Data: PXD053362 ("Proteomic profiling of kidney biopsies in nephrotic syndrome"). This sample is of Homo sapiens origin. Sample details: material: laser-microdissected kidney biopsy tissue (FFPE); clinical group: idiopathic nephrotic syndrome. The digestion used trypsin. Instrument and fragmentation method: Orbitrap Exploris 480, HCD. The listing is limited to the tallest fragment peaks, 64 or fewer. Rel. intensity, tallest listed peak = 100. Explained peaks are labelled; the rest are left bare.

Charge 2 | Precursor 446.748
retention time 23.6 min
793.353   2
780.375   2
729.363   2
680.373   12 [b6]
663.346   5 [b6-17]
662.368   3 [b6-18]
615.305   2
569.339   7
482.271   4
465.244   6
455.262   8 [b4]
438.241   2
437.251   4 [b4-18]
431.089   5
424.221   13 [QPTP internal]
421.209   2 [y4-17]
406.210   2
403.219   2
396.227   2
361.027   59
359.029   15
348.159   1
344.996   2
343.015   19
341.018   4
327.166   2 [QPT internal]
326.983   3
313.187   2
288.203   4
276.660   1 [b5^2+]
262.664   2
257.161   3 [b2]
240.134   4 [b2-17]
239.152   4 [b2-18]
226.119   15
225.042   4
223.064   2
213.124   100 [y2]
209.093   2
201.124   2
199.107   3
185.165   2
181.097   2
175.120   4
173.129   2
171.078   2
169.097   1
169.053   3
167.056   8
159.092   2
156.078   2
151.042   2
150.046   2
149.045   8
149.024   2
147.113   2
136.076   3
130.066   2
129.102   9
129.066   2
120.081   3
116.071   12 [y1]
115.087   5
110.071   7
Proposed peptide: KQPTPQPP
Certainty: 98%
Competing matches: none in contention
PTMs: none
Elemental formula: C40H65N11O12
Matched intensity: 40%
Backbone bonds with an ion: 5 of 7
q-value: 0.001
Observed mass: 891.481 Da
Residues the ladder does not order: K1-Q2, P3-T4